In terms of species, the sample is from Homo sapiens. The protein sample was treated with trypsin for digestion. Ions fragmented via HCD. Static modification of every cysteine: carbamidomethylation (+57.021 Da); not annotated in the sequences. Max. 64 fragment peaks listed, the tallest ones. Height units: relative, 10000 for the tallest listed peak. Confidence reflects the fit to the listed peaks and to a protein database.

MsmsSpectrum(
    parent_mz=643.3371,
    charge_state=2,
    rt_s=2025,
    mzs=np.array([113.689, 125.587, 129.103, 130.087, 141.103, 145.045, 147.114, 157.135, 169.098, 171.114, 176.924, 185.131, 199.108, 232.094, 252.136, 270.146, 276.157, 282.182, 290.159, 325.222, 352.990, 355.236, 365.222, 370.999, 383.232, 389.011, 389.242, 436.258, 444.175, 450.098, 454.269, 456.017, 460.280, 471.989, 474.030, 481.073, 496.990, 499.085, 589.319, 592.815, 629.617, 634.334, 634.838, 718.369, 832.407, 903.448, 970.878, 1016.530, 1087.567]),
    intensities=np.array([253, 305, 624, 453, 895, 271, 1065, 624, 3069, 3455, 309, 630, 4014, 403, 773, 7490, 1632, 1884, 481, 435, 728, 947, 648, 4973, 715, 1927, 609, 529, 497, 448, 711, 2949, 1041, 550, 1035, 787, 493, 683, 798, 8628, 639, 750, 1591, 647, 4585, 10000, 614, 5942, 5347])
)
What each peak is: {"129.10": "y1-H2O", "130.09": "y1-NH3", "141.10": "int(PA-CO)", "147.11": "y1", "157.14": "int(AL-CO)", "169.10": "int(PA)", "171.11": "a2", "185.13": "int(AL)", "199.11": "b2", "252.14": "b3-H2O", "270.15": "b3", "276.16": "y2", "282.18": "int(PAL)", "355.24": "a4", "365.22": "b4-H2O", "383.23": "b4", "389.24": "y3", "436.26": "b5-H2O", "444.18": "int(ANEE)", "454.27": "b5", "460.28": "y4", "589.32": "y5", "592.82": "y11++", "634.33": "precursor-H2O++", "718.37": "y6", "832.41": "y7", "903.45": "y8", "1016.53": "y9", "1087.57": "y10"}
Best hit: TPALANEEALQ(deam)K
Confidence in the match: 0.99
Calculated monoisotopic mass: 1284.6561 Da
Precursor mass error: +2.7 ppm
From protein: Mitochondrial fission regulator 1 (MTFR1, Q15390)
Residues: 132-143
Organism: Homo sapiens
Residues whose order the peaks leave open: none